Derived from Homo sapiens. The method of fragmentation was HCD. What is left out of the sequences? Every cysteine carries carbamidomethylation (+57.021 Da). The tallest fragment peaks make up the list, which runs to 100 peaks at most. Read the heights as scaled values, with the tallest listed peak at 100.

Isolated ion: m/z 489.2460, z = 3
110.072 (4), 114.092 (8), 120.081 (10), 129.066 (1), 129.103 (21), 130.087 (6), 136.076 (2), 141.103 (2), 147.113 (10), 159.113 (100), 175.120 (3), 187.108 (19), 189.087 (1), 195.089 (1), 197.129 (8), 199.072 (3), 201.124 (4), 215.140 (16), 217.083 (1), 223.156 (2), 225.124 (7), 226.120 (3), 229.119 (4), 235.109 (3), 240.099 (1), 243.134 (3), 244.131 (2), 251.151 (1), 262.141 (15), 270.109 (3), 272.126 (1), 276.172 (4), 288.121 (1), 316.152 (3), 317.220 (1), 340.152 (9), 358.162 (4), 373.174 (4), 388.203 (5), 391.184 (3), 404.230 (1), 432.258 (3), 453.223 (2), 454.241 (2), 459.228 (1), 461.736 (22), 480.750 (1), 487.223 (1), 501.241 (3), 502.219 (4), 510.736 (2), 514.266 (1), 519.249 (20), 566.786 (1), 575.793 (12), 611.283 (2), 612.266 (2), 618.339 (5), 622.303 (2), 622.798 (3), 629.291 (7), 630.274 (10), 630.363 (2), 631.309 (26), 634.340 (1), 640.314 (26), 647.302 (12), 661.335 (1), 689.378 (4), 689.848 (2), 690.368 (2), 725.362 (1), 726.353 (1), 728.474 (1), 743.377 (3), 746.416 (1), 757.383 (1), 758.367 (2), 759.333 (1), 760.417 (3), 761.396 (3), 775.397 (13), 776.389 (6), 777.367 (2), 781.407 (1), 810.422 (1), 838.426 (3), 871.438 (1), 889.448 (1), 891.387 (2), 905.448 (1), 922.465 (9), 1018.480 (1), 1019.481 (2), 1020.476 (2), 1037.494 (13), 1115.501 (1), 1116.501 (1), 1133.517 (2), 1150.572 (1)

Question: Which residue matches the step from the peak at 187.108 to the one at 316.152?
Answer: gap=129.044; residue=glutamate (E); residue mass=129.043

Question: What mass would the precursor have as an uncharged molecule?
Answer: Using (m/z − 1.00728) × 3, the mass is 1464.716 Da.

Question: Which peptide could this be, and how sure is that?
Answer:
1. SVELDFKQQEDK (prob. 99%)

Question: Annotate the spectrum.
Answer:
y1+ 147.113
y2+ 262.141
y3+ 391.184
y5+ 647.302
y6+ 775.397
y6++ 388.203
y7+ 922.465
y7++ 461.736
y8+ 1037.494
y9+ 1150.572
y9++ 575.793
y10++ 640.314
y11++ 689.848
b2+ 187.108
b3+ 316.152
y1-H2O+ 129.103
y1-NH3+ 130.087
y2-H2O+ 244.131
y3-H2O+ 373.174
y4-NH3+ 502.219
y5-H2O+ 629.291
y5-NH3+ 630.274
y6-H2O+ 757.383
y6-NH3+ 758.367
y7-NH3+ 905.448
y7-NH3++ 453.223
y8-H2O+ 1019.481
y8-NH3+ 1020.476
y8-NH3++ 510.736
y9-H2O++ 566.786
y10-H2O++ 631.309
a2+ 159.113
int(VE-CO) 201.124
int(EL-CO) 215.140
int(EL-H2O) 225.124
int(VE) 229.119
int(EL) 243.134
int(FK) 276.172
int(ELD-H2O) 340.152
int(ELD) 358.162
int(FKQ) 404.230
int(KQQE) 514.266
Imm-F 120.081

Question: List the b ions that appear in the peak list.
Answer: b2 and b3.

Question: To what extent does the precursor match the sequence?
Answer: Against the calculated m/z of 489.2438, the error is +4.5 ppm.